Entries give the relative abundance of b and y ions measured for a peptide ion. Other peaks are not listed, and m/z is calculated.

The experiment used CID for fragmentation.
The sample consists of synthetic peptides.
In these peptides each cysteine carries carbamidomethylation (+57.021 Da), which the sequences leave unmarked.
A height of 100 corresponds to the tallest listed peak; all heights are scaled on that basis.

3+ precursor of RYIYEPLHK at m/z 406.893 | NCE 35
147.113 3 (y1)
247.658 31 (y4++)
284.172 5 (y2)
298.663 2 (b4++)
320.172 5 (b2)
363.184 6 (b5++)
393.711 5 (y6++)
397.256 6 (y3)
433.256 63 (b3)
494.309 100 (y4)
536.782 9 (b8++)
596.319 54 (b4)
623.351 10 (y5)
725.362 27 (b5)
786.414 2 (y6)
935.499 1 (b7)

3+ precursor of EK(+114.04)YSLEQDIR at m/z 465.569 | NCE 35
175.119 12 (y1)
266.148 20 (y4++)
288.203 23 (y2)
330.669 30 (y5++)
368.187 5 (b5++)
372.188 4 (b2)
387.211 7 (y6++)
403.230 36 (y3)
430.727 3 (y7++)
432.709 19 (b6++)
496.738 6 (b7++)
512.259 9 (y8++)
531.289 100 (y4)
535.251 2 (b3)
554.251 10 (b8++)
610.793 2 (b9++)
622.283 1 (b4)
633.328 2 (y9++)
660.331 40 (y5)
735.367 7 (b5)
773.415 1 (y6)
864.410 3 (b6)

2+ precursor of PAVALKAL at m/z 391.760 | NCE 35
132.102 8 (y1)
169.097 58 (b2)
203.139 12 (y2)
222.663 1 (y4++)
268.166 27 (b3)
290.694 2 (b6++)
307.715 2 (y6++)
326.213 12 (b7++)
331.234 11 (y3)
339.203 15 (b4)
444.318 20 (y4)
452.287 14 (b5)
515.355 55 (y5)
580.382 12 (b6)
614.424 100 (y6)
651.419 7 (b7)
685.461 23 (y7)

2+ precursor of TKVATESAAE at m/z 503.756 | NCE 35
148.060 15 (y1)
219.098 29 (y2)
230.150 24 (b2)
290.135 4 (y3)
329.218 9 (b3)
359.193 6 (b7++)
377.167 29 (y4)
394.711 3 (b8++)
400.255 50 (b4)
430.230 18 (b9++)
453.232 1 (y9++)
607.257 46 (y6)
630.346 40 (b6)
678.294 11 (y7)
717.378 11 (b7)
777.362 40 (y8)
788.415 54 (b8)
859.452 100 (b9)

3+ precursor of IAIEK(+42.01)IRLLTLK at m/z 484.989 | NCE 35
185.128 7 (b2)
428.803 1 (y7++)
513.855 3 (y8++)
578.377 15 (y9++)
634.919 100 (y10++)
670.437 36 (y11++)

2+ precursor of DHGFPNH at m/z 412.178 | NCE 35
156.077 25 (y1)
253.093 100 (b2)
270.120 2 (y2)
286.135 2 (y5++)
310.115 12 (b3)
334.643 2 (b6++)
354.664 53 (y6++)
367.172 34 (y3)
457.183 20 (b4)
514.241 13 (y4)
554.236 10 (b5)
571.262 84 (y5)
668.279 28 (b6)

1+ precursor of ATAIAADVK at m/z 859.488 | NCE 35
246.181 6 (y2)
357.213 24 (b4)
361.208 18 (y3)
428.250 40 (b5)
432.245 21 (y4)
499.287 30 (b6)
503.282 48 (y5)
614.314 100 (b7)
616.366 22 (y6)
687.404 24 (y7)
713.383 74 (b8)
788.451 8 (y8)

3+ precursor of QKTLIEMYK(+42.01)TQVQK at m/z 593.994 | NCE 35
257.161 6 (b2)
275.171 13 (y2)
302.177 5 (y5++)
357.213 4 (b6++)
374.240 16 (y3)
387.229 8 (y6++)
422.733 11 (b7++)
468.761 17 (y7++)
471.293 3 (b4)
502.298 27 (y4)
504.265 17 (b8++)
534.281 26 (y8++)
584.377 18 (b5)
589.318 2 (b9++)
598.803 1 (y9++)
603.346 61 (y5)
639.842 21 (b10++)
655.345 3 (y10++)
703.871 21 (b11++)
713.419 17 (b6)
753.405 36 (b12++)
762.411 3 (y12++)
773.452 27 (y6)
817.435 100 (b13++)
826.458 4 (y13++)
844.460 8 (b7)
936.515 14 (y7)
1007.523 5 (b8)
1067.555 3 (y8)
1177.629 1 (b9)

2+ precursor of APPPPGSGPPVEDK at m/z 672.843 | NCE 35
262.140 1 (y2)
266.150 1 (b3)
491.746 4 (y10++)
540.272 5 (y11++)
588.798 100 (y12++)
637.325 15 (y13++)
982.484 3 (y10)
1079.537 7 (y11)
1083.547 1 (b12)
1176.589 18 (y12)

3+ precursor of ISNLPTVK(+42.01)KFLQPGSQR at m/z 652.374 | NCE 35
272.646 2 (y5++)
315.166 7 (b3)
428.250 9 (b4)
447.231 1 (y4)
530.799 2 (y9++)
544.284 18 (y5)
585.848 5 (b10++)
615.851 4 (y10++)
626.351 1 (b6)
642.390 6 (b11++)
665.385 1 (y11++)
672.342 6 (y6)
706.419 11 (b12++)
715.909 2 (y12++)
725.419 2 (b7)
764.436 100 (y13++)
785.426 3 (y7)
820.978 7 (y14++)
877.999 18 (y15++)
895.525 2 (b8)
921.515 8 (y16++)

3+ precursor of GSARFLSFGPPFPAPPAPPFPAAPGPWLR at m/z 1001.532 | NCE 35
482.772 1 (y9++)
632.352 3 (b6)
653.359 42 (y12++)
681.354 1 (b13++)
716.872 5 (b14++)
719.383 2 (b7)
725.409 10 (y6)
765.399 4 (b15++)
785.930 100 (y15++)
796.446 2 (y7)
813.925 1 (b16++)
849.444 15 (b17++)
866.452 7 (b8)
867.484 5 (y8)
869.975 15 (y17++)
897.970 5 (b18++)
923.473 5 (b9)
946.496 1 (b19++)
964.536 11 (y9)
1020.526 5 (b10)
1040.562 9 (y20++)
1069.073 12 (y21++)
1111.605 1 (y10)
1139.594 9 (b23++)
1142.607 3 (y22++)
1186.123 3 (y23++)
1208.657 4 (y11)
1264.647 11 (b12)
1265.157 8 (b26++)
1305.710 15 (y12)
1376.747 1 (y13)
1414.739 1 (b28++)
1432.737 25 (b14)
1473.800 3 (y14)
1570.853 5 (y15)
1697.880 8 (b17)
1738.943 1 (y17)

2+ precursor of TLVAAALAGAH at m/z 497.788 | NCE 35
156.077 5 (y1)
215.139 82 (b2)
227.114 4 (y2)
234.632 9 (y5++)
270.150 3 (y6++)
284.135 74 (y3)
314.207 28 (b3)
341.188 11 (y8++)
355.172 39 (y4)
385.245 37 (b4)
390.722 20 (y9++)
447.264 7 (y10++)
456.282 19 (b5)
468.257 49 (y5)
527.319 15 (b6)
539.294 48 (y6)
610.331 40 (y7)
640.403 29 (b7)
681.368 74 (y8)
711.440 40 (b8)
768.461 3 (b9)
780.436 100 (y9)
839.499 3 (b10)

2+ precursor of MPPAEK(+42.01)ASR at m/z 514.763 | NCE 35
175.119 2 (y1)
229.101 12 (b2)
262.151 3 (y2)
316.672 2 (y5++)
326.153 4 (b3)
333.188 4 (y3)
384.191 1 (b7++)
397.190 3 (b4)
400.717 66 (y7++)
427.707 1 (b8++)
449.243 55 (y8++)
503.294 7 (y4)
526.233 2 (b5)
632.336 6 (y5)
696.339 3 (b6)
703.373 6 (y6)
767.376 2 (b7)
800.426 100 (y7)
854.408 2 (b8)
897.479 10 (y8)